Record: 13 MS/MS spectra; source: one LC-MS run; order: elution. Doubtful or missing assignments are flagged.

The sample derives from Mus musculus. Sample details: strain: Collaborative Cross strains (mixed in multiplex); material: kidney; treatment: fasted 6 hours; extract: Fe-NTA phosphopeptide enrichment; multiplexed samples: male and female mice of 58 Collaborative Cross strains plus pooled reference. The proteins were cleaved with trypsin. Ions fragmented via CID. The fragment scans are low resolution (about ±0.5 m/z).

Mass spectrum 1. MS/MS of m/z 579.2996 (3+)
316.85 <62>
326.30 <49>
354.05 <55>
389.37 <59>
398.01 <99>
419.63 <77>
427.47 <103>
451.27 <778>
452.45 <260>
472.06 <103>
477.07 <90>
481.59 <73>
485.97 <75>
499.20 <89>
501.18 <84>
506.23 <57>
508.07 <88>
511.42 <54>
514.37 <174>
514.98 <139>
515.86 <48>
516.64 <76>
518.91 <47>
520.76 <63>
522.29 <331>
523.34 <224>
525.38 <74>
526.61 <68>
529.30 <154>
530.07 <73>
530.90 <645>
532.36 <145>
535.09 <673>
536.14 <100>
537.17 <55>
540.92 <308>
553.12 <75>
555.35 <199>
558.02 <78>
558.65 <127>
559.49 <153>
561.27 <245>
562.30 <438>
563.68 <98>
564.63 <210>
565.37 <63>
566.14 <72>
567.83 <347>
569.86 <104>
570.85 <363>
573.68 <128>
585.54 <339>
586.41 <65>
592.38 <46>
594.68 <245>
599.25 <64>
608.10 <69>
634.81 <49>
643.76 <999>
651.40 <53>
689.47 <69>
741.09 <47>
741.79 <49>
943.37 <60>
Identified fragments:
451.27,y(1) +K(tmtpro)
522.29,y(2) +A
398.01,y(5)++ +SGQ
472.06,b(7)++
643.76,b(11)++
689.47,y(4)-H2O
427.47,b(6)-H2O++
535.09,b(9)-H2O++
558.65,b(10)-H3PO4++
594.68,b(11)-H3PO4++
573.68,precursor-H2O+++
452.45,y(1) M+1
Candidate: (tmtpro)-GPSS(ph)TGASGQAK(tmtpro) (30%); alternatively (tmtpro)-GPSSTGAS(ph)GQAK(tmtpro) (20%); alternatively (tmtpro)-GPSST(ph)GASGQAK(tmtpro) (20%); alternatively (tmtpro)-GPS(ph)STGASGQAK(tmtpro) (20%)

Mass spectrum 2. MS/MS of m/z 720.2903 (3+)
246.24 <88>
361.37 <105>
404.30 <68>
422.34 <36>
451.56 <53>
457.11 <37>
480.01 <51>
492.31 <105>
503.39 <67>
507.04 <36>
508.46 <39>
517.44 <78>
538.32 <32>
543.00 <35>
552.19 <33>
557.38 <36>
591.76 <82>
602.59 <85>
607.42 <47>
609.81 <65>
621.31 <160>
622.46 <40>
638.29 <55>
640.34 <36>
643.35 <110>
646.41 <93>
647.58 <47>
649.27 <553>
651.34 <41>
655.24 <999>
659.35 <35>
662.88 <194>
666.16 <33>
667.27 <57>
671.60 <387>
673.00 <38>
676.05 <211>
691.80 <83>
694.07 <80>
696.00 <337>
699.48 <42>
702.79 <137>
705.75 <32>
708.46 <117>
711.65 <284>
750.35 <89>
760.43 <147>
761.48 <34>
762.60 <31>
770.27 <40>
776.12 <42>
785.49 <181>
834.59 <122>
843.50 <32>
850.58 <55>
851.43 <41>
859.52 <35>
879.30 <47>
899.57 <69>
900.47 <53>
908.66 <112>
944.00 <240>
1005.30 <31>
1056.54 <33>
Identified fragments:
246.24,y(2) +AR
361.37,y(3) +D
492.31,y(4) +M
621.31,y(5) +E
750.35,y(6) +E
879.30,y(7) +E
552.19,y(9)++ +GS(ph)
609.81,y(10)++ +D
404.30,b(1) +(tmtpro)-V
517.44,b(2) +I
646.41,b(3) +E
760.43,b(4) +N
1056.54,b(6) +T(ph)D
557.38,b(7)++ +G
834.59,b(11)++
503.39,y(9)-H3PO4++
651.34,y(11)-H3PO4++
708.46,y(12)-H3PO4++
843.50,b(5)-H3PO4
508.46,b(7)-H3PO4++
591.76,b(8)-H3PO4++
785.49,b(11)-H3PO4++
908.66,b(13)-H3PO4++
944.00,b(14)-H3PO4++
622.46,y(5) M+1
647.58,b(3) M+1
761.48,b(4) M+1
Candidate: (tmtpro)-VIENT(ph)DGS(ph)EEEMDAR (99%)

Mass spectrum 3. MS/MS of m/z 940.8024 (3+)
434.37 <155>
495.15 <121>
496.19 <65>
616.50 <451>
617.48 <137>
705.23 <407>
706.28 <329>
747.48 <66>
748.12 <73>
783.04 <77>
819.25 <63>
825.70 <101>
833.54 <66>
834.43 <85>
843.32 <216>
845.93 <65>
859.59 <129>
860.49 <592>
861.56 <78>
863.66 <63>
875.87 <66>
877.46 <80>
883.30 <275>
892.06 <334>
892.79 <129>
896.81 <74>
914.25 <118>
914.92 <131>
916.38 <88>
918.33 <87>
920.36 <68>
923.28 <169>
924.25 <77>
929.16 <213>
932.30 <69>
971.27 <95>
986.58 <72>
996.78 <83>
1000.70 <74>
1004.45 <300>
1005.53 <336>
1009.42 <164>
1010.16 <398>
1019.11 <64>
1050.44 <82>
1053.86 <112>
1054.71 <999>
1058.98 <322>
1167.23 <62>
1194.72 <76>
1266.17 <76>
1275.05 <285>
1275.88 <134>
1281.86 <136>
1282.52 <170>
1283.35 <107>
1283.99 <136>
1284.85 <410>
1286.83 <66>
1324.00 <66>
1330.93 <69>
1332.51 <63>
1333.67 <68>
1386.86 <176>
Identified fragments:
705.23,y(7)
1004.45,y(10) +PSD
747.48,y(12)++ +GK(tmtpro)
783.04,y(13)++ +A
833.54,y(14)++ +T
434.37,b(1) +(tmtpro)-E
860.49,b(5)
1058.98,b(14)++
1266.17,b(19)++
932.30,y(16)-H3PO4++
996.78,y(17)-H3PO4++
616.50,b(3)-H2O
1286.83,b(10)-H3PO4
1009.42,b(14)-H3PO4++
1275.05,b(20)-H3PO4++
617.48,b(3)-H2O M+1
861.56,b(5) M+1
Candidate: (tmtpro)-ELSPEQS(ph)TAGK(tmtpro)PSDGSSALDR (65%); alternatively (tmtpro)-ELS(ph)PEQSTAGK(tmtpro)PSDGSSALDR (30%); alternatively (tmtpro)-ELSPEQST(ph)AGK(tmtpro)PSDGSSALDR (5%)

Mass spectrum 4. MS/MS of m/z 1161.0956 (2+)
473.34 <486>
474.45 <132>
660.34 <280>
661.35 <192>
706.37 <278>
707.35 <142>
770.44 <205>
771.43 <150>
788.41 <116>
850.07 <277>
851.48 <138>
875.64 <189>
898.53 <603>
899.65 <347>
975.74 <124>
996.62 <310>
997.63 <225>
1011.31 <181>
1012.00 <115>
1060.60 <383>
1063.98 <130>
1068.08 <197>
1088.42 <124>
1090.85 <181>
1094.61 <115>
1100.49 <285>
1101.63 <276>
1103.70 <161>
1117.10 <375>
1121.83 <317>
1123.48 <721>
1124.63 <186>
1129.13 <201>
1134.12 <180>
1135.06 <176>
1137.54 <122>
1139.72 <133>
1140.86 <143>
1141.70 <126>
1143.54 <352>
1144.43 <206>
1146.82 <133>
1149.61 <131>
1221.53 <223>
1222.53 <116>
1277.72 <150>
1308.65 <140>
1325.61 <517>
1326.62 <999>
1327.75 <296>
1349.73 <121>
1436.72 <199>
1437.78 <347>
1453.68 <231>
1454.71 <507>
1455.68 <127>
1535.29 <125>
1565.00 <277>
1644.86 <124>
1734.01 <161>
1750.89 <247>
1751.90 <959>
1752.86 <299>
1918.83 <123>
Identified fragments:
660.34,y(6)
788.41,y(7) +Q
1100.49,y(10) +PQS
1325.61,y(12) +PQ
1453.68,y(13) +Q
1750.89,y(16) +PSI
996.62,b(6)
1221.53,b(8) +PQ
1308.65,y(12)-NH3
1436.72,y(13)-NH3
473.34,b(2)-H3PO4
770.44,b(5)-H3PO4
898.53,b(6)-H3PO4
1123.48,b(8)-H3PO4
474.45,b(2)-H3PO4 M+1
899.65,b(6)-H3PO4 M+1
997.63,b(6) M+1
1124.63,b(8)-H3PO4 M+1
1222.53,b(8) M+1
Candidate: (tmtpro)-VS(ph)PSIQPQPQSQPTSLSR (90%)

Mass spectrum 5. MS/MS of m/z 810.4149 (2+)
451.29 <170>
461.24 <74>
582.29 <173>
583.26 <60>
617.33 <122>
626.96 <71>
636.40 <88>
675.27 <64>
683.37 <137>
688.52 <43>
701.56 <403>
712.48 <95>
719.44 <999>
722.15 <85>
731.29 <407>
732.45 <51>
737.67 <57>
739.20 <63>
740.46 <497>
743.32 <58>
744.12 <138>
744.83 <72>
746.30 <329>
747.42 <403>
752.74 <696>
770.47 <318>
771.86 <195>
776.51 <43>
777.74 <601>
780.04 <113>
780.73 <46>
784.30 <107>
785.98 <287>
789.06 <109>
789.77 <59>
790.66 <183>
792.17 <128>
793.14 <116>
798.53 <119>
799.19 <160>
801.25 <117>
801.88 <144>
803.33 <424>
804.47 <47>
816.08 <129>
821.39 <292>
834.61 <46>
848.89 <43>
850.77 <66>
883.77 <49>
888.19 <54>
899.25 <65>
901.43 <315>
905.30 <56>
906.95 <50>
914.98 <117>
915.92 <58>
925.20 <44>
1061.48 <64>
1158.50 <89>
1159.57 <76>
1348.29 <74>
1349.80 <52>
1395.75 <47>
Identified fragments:
719.44,y(6)
834.61,y(7) +D
461.24,b(1) +(tmtpro)-R
901.43,b(5)
451.29,b(5)++
1061.48,y(10)-H3PO4
617.33,b(3)-H3PO4
688.52,b(4)-H3PO4
803.33,b(5)-H3PO4
801.25,precursor-H2O++
804.47,b(5)-H3PO4 M+1
Candidate: (tmtpro)-RSS(ph)ADFGLLNR (60%); alternatively (tmtpro)-RS(ph)SADFGLLNR (30%)

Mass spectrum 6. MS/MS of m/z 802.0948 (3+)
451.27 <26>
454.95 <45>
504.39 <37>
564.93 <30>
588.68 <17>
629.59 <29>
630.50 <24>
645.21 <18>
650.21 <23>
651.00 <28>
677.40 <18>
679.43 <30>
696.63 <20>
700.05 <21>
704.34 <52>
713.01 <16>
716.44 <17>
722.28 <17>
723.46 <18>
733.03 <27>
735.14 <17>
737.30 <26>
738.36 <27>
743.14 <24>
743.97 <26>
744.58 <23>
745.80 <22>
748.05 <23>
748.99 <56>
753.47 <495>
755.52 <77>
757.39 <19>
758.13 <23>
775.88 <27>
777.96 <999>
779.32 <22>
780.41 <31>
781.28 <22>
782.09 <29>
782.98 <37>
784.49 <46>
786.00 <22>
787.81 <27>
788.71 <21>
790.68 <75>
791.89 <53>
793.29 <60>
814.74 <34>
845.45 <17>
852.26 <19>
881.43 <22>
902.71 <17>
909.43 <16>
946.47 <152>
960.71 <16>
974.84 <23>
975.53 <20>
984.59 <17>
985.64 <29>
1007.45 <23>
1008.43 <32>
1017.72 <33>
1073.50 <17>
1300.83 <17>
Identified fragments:
451.27,y(1) +K(tmtpro)
679.43,y(3) +PM
748.99,y(11)++
1007.45,b(8)
753.47,b(6)-H2O
814.74,b(15)-H3PO4++
Candidate: (tmtpro)-GPGVGVHVPATPQGS(ph)PMK(tmtpro) (80%); alternatively (tmtpro)-GPGVGVHVPAT(ph)PQGSPMK(tmtpro) (10%)

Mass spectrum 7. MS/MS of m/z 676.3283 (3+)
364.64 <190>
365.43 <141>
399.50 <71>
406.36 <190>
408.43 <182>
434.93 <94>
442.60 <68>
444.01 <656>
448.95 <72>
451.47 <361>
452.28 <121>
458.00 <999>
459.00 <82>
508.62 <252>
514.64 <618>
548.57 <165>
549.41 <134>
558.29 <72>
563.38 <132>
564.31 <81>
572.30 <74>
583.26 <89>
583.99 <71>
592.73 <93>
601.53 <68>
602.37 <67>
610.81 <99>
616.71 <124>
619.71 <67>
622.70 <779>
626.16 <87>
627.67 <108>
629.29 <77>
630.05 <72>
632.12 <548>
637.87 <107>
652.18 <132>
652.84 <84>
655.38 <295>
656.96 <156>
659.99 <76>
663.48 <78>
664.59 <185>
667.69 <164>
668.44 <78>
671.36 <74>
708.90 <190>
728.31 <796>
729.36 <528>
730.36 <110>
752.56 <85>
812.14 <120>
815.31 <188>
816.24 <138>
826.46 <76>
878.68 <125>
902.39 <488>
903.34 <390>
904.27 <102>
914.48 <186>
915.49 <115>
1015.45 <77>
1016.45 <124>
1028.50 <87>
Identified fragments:
728.31,y(6)
815.31,y(7) +S
408.43,y(7)++
902.39,y(8) +S
451.47,y(8)++
1015.45,y(9) +L
406.36,b(1) +(tmtpro)-T
826.46,b(5)
563.38,b(7)++ +WL
572.30,b(3)-H3PO4
652.18,b(3)-H2O
671.36,b(4)-H3PO4
914.48,b(6)-H3PO4
514.64,b(7)-H3PO4++
915.49,b(6)-H3PO4 M+1
Candidate: (tmtpro)-TPS(ph)VGWLSSPAM(ox)THR (65%); alternatively (tmtpro)-T(ph)PSVGWLSSPAM(ox)THR (30%)

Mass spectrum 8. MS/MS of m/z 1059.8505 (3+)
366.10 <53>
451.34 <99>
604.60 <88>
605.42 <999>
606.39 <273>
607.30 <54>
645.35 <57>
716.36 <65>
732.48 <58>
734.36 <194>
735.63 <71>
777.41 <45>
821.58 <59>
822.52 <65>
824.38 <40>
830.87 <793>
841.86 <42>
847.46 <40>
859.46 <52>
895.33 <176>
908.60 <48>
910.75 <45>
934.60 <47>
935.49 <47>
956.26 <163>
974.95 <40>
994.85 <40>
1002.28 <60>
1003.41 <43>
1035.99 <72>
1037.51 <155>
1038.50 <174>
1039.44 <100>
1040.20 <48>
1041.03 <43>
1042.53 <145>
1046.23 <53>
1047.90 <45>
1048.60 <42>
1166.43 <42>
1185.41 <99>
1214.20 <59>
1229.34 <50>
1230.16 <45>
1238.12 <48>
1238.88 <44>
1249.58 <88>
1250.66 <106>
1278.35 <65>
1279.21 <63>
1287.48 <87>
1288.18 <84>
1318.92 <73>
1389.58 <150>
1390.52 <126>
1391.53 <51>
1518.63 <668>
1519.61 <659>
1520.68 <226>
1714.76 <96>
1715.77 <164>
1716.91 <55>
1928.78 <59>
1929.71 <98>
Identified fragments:
451.34,y(1) +K(tmtpro)
605.42,y(3) +PG
734.36,y(4) +E
847.46,y(5) +L
934.60,y(6) +S
1048.60,y(7) +N
1249.58,y(9) +NS
732.48,y(11)++ +TI
830.87,y(13)++ +PV
895.33,y(14)++ +E
777.41,b(4)
1389.58,b(10)
1518.63,b(11) +E
1714.76,b(13) +PV
908.60,b(14)++ +T
1928.78,b(15) +I
1287.48,b(21)++
716.36,y(4)-H2O
821.58,y(13)-H2O++
859.46,b(14)-H3PO4++
1238.12,b(21)-H3PO4++
606.39,y(3) M+1
1390.52,b(10) M+1
1519.61,b(11) M+1
Candidate: (tmtpro)-DDLETS(ph)SDAAEPVTINSNSLEPGK(tmtpro) (45%); alternatively (tmtpro)-DDLETSS(ph)DAAEPVTINSNSLEPGK(tmtpro) (25%); alternatively (tmtpro)-DDLET(ph)SSDAAEPVTINSNSLEPGK(tmtpro) (25%)

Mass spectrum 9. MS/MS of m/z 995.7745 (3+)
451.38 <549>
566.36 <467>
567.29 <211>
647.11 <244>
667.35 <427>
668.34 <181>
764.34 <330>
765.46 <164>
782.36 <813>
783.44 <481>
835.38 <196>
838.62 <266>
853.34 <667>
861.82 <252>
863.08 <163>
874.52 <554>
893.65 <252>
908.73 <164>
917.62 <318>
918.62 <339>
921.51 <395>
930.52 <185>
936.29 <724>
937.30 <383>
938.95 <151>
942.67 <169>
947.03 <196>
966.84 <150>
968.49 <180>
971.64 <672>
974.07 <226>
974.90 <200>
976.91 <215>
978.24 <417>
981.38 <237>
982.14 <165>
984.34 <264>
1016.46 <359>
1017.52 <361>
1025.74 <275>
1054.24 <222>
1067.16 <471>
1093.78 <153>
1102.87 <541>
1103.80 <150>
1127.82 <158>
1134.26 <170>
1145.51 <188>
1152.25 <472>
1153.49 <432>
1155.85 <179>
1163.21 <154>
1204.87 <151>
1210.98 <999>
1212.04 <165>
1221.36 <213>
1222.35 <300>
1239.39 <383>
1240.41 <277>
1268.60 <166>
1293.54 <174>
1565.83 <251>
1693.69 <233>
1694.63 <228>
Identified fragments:
451.38,y(1) +K(tmtpro)
566.36,y(2) +D
667.35,y(3) +T
782.36,y(4) +D
853.34,y(5) +A
1016.46,y(6) +Y
1145.51,y(7) +E
917.62,y(13)++
1025.74,y(15)++ +SE
936.29,b(5)
1152.25,b(7) +SE
1239.39,b(8) +S
1693.69,b(12)
1067.16,b(15)++ +FEY
1102.87,b(16)++ +A
1210.98,b(18)++ +DT
835.38,y(5)-H2O
1221.36,b(8)-H2O
567.29,y(2) M+1
668.34,y(3) M+1
783.44,y(4) M+1
937.30,b(5) M+1
1240.41,b(8) M+1
1694.63,b(12) M+1
Candidate: (tmtpro)-DSEGY(ph)SESPDLEFEYADTDK(tmtpro) (40%); alternatively (tmtpro)-DS(ph)EGYSESPDLEFEYADTDK(tmtpro) (35%); alternatively (tmtpro)-DSEGYS(ph)ESPDLEFEYADTDK(tmtpro) (15%); alternatively (tmtpro)-DSEGYSES(ph)PDLEFEYADTDK(tmtpro) (10%)

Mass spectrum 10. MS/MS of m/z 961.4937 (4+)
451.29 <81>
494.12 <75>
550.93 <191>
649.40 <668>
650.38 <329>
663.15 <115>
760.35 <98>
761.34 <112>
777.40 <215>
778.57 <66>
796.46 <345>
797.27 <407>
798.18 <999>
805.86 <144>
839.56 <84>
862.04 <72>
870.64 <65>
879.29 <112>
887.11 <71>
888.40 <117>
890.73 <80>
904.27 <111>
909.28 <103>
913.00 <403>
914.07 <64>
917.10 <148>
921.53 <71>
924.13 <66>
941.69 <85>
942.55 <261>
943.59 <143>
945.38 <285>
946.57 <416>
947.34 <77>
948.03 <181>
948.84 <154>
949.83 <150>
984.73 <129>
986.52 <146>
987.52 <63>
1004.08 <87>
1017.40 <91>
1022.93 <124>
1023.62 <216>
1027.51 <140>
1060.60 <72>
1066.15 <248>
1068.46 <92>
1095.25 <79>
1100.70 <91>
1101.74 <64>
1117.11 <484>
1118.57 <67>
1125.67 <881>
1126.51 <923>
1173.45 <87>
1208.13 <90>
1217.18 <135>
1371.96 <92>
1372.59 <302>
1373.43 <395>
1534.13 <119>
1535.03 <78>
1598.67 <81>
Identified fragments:
451.29,y(1) +K(tmtpro)
649.40,y(3) +PT
777.40,y(4) +Q
890.73,y(5) +L
1100.70,y(7) +PL
550.93,y(7)++
924.13,y(24)+++
761.34,b(6)
1125.67,b(20)++
1372.59,b(26)++
1534.13,b(29)++ +PLL
650.38,y(3) M+1
778.57,y(4) M+1
Candidate: (tmtpro)-GAAAADLLSSS(ph)PESQHGGTQPPGGGQPLLQPTK(tmtpro) (40%); alternatively (tmtpro)-GAAAADLLSSSPESQHGGT(ph)QPPGGGQPLLQPTK(tmtpro) (15%); alternatively (tmtpro)-GAAAADLLSS(ph)SPESQHGGTQPPGGGQPLLQPTK(tmtpro) (10%); alternatively (tmtpro)-GAAAADLLS(ph)SSPESQHGGTQPPGGGQPLLQPTK(tmtpro) (10%); alternatively anything else (25%)

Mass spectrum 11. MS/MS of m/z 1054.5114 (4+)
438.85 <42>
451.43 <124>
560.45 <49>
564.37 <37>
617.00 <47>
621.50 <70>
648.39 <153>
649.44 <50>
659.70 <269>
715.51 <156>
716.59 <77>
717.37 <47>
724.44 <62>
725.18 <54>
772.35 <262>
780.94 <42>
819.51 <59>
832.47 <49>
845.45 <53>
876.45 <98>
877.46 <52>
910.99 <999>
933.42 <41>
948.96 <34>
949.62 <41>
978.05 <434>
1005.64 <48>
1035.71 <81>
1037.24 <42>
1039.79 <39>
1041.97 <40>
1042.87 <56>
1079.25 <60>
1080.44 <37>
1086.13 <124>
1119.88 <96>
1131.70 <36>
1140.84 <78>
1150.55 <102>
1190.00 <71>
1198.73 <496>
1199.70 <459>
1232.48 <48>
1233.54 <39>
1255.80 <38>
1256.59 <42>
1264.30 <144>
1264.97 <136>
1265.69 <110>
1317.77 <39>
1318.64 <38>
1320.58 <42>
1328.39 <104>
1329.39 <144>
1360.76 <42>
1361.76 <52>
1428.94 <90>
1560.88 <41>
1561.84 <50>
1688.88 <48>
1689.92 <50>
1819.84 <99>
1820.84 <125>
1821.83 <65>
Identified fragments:
451.43,y(1) +K(tmtpro)
564.37,y(2) +L
621.50,y(3) +G
819.51,y(5) +PT
876.45,y(6) +G
438.85,y(6)++
1005.64,y(7) +E
1317.77,y(10) +PSQ
659.70,y(10)++
948.96,y(15)++
1041.97,y(17)++ +EG
1198.73,y(20)++ +PES
1264.30,y(21)++ +M
1328.39,y(22)++ +Q
648.39,b(3) +(tmtpro)-EVD
832.47,b(5) +PS
933.42,b(6) +T
1232.48,b(9) +GEL
1360.76,b(10) +Q
1560.88,b(12) +SL
1688.88,b(13) +Q
1819.84,b(14) +M
1131.70,b(18)++
649.44,b(3) M+1
877.46,y(6) M+1
1233.54,b(9) M+1
1318.64,y(10) M+1
1820.84,b(14) M+1
Candidate: (tmtpro)-EVDPSTGELQSLQMPESEGPSS(ph)LDPSQEGPTGLK(tmtpro) (45%); alternatively (tmtpro)-EVDPSTGELQSLQMPESEGPS(ph)SLDPSQEGPTGLK(tmtpro) (40%); alternatively (tmtpro)-EVDPSTGELQSLQMPES(ph)EGPSSLDPSQEGPTGLK(tmtpro) (5%)

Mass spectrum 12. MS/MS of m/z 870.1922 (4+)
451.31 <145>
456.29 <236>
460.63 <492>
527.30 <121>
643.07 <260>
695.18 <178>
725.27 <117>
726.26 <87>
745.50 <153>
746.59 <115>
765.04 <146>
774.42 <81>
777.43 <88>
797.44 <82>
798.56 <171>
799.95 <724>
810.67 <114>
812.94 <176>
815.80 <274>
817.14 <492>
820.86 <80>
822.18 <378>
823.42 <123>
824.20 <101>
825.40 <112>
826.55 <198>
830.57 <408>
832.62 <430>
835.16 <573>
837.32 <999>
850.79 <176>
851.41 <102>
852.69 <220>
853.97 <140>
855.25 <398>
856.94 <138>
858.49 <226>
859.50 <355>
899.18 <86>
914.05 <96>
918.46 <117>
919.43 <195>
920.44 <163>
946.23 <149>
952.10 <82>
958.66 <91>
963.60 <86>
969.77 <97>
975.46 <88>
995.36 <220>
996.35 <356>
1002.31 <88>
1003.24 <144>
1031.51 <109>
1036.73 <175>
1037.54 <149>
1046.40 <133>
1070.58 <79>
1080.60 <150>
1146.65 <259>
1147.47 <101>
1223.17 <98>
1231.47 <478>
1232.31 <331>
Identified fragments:
456.29,y(4)
527.30,y(5) +A
725.27,y(7) +PT
822.18,y(8) +P
919.43,y(9) +P
745.50,y(14)++
975.46,y(18)++
918.46,b(6)
1031.51,b(7) +I
643.07,b(9)++ +PR
765.04,b(11)++ +PF
946.23,b(15)-H3PO4++
996.35,b(16)-H3PO4++
1231.47,b(20)-H3PO4++ or y(23)-H3PO4++
Candidate: (tmtpro)-LSGINEIPRPFS(ph)PPVTSNTS(ph)PPPTAPLAR (65%); alternatively (tmtpro)-LSGINEIPRPFSPPVTS(ph)NTS(ph)PPPTAPLAR (5%); alternatively (tmtpro)-LSGINEIPRPFSPPVT(ph)SNTS(ph)PPPTAPLAR (5%); alternatively anything else (25%)

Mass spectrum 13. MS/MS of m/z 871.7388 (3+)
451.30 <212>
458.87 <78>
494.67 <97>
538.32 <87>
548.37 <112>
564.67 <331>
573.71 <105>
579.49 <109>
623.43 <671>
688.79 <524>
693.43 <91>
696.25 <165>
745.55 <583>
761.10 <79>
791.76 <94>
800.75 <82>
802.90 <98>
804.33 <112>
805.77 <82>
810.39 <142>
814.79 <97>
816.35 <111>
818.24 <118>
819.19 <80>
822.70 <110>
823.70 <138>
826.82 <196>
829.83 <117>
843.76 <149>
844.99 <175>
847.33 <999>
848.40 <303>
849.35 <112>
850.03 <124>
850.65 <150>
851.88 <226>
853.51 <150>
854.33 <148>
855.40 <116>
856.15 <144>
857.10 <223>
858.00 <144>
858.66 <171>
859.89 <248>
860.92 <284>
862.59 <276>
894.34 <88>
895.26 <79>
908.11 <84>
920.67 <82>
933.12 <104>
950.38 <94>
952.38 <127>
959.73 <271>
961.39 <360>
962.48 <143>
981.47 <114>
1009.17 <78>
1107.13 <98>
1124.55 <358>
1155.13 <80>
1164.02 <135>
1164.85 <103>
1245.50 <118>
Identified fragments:
451.30,y(3) +FER
693.43,y(5) +LE
847.33,y(7) +PG
961.39,y(8) +N
1124.55,y(9) +Y
853.51,y(14)++
1245.50,b(8)
623.43,b(8)++
688.79,b(9)++ +M
745.55,b(10)++ +L
826.82,b(11)++ +Y
761.10,y(13)-H2O++
696.25,b(10)-H3PO4++
848.40,y(7) M+1
962.48,y(8) M+1
Candidate: (tmtpro)-SC(cam)ENLS(ph)AVMLYNPGLEFER (55%); alternatively (tmtpro)-S(ph)C(cam)ENLSAVMLYNPGLEFER (35%)